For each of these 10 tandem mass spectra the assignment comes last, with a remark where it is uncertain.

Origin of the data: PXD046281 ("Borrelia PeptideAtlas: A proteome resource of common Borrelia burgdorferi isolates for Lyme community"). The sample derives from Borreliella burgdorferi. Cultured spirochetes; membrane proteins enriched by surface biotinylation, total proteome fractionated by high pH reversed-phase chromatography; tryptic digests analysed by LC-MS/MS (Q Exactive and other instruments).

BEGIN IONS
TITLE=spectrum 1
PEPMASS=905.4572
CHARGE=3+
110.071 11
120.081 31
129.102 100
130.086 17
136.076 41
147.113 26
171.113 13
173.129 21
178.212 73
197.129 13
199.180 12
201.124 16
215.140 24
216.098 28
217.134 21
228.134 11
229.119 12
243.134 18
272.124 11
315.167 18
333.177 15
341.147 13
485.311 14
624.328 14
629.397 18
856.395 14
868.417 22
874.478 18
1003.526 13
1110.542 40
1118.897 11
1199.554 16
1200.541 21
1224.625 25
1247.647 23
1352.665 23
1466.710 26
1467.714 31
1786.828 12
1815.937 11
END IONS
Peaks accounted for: nothing assigned
Putative peptide: none found

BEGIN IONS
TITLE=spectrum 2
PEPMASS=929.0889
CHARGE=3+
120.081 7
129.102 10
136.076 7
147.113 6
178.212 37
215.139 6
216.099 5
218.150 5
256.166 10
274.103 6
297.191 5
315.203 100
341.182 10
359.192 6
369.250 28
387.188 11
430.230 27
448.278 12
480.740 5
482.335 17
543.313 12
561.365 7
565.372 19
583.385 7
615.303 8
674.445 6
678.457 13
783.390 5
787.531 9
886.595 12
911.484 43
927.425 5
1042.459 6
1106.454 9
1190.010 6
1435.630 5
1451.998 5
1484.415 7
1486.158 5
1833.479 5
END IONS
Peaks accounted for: nothing assigned
Putative peptide: unknown

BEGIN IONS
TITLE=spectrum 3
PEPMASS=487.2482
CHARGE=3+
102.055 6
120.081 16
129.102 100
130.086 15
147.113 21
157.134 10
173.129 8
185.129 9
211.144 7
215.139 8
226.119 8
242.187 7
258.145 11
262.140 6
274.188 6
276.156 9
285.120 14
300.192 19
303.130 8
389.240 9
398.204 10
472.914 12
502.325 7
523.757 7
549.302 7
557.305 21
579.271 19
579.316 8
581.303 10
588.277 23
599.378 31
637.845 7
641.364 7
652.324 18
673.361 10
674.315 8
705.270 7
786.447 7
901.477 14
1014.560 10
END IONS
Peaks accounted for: nothing assigned
Putative peptide: no reliable match

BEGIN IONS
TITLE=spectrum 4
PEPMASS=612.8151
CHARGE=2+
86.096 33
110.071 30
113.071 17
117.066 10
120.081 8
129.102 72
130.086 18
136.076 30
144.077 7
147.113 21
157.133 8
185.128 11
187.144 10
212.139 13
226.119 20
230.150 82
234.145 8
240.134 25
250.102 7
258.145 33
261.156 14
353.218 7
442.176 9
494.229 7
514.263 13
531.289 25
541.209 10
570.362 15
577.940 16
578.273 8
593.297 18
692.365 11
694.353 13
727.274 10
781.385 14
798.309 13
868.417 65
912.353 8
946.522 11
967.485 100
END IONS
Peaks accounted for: nothing assigned
Putative peptide: no reliable match

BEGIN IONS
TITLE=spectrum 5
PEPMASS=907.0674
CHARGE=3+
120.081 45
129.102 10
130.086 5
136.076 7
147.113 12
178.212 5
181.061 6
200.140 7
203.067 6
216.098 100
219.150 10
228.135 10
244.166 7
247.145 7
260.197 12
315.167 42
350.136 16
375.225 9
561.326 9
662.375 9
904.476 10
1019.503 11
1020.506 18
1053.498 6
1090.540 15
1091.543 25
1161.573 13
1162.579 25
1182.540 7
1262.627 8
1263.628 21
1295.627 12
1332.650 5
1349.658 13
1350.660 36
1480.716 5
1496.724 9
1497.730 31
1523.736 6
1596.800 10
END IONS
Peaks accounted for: 120.081 is immonium F, 129.102 is y1-H2O, 130.086 is y1-NH3, 147.113 is y1, 260.197 is y2, 375.225 is y3, 561.326 is y5, 662.375 is y6, 904.476 is y8, 1019.503 is y9, 1090.540 is y10, 1161.573 is y11, 1262.627 is y12, 1349.658 is y13, 1496.724 is y14
Putative peptide: T(+79.97)IPT(+79.97)KKS(+79.97)QVFSTAADNQTSVDIK
Match probability: 0.95
Calculated mass: 2718.1956 Da
Error: -5.6 ppm

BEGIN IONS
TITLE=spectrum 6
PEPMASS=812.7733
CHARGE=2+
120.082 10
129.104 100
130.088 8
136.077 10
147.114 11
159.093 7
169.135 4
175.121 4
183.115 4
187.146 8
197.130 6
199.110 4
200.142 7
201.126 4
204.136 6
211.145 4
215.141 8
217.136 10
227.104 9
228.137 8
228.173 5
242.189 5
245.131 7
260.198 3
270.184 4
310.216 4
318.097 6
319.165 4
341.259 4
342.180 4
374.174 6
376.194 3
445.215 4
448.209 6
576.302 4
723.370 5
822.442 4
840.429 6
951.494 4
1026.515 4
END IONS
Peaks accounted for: nothing assigned
Putative peptide: no confident match

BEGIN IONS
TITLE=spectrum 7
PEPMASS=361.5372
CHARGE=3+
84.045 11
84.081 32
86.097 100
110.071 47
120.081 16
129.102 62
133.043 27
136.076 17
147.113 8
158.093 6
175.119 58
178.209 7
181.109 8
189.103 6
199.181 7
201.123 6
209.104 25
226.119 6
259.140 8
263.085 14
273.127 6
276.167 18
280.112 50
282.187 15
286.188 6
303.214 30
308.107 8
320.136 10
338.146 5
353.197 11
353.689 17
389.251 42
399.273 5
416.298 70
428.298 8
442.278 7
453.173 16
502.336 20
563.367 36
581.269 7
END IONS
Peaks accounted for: 84.081 is immonium K-NH3, 86.097 is immonium L/I, 158.093 is y1-NH3, 175.119 is y1, 259.140 is y2-NH3, 276.167 is y2, 389.251 is y3, 453.173 is internal-AT(+79.97)LS, 502.336 is y4, 581.269 is b5
Putative peptide: KAT(+79.97)LSILTR
Match probability: 0.50
Also possible: KATLS(+79.97)ILTR [0.45]

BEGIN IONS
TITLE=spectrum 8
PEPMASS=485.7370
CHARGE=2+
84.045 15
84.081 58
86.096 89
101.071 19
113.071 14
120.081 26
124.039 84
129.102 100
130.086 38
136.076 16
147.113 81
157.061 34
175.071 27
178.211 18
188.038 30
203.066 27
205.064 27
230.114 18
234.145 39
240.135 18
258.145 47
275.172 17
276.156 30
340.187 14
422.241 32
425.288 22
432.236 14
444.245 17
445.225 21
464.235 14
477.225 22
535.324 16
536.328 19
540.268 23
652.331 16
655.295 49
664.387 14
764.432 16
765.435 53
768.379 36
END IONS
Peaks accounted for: nothing assigned
Putative peptide: no confident match

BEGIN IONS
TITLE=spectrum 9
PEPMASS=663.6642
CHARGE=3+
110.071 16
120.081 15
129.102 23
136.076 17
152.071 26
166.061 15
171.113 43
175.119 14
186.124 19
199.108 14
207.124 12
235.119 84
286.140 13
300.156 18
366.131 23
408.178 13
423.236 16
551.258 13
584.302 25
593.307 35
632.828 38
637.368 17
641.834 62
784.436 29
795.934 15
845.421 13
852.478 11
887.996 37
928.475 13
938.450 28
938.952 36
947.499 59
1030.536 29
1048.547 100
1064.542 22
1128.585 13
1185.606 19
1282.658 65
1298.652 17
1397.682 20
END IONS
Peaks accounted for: nothing assigned
Putative peptide: no reliable match

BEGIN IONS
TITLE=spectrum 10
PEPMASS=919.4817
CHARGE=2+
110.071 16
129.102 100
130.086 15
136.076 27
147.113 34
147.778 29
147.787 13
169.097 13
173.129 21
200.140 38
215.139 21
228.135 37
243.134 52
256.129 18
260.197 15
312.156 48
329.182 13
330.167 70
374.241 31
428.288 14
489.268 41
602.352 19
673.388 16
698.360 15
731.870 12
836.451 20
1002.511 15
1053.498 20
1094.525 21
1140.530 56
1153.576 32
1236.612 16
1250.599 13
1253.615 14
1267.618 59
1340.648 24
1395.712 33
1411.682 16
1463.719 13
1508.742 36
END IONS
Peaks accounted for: nothing assigned
Putative peptide: not identified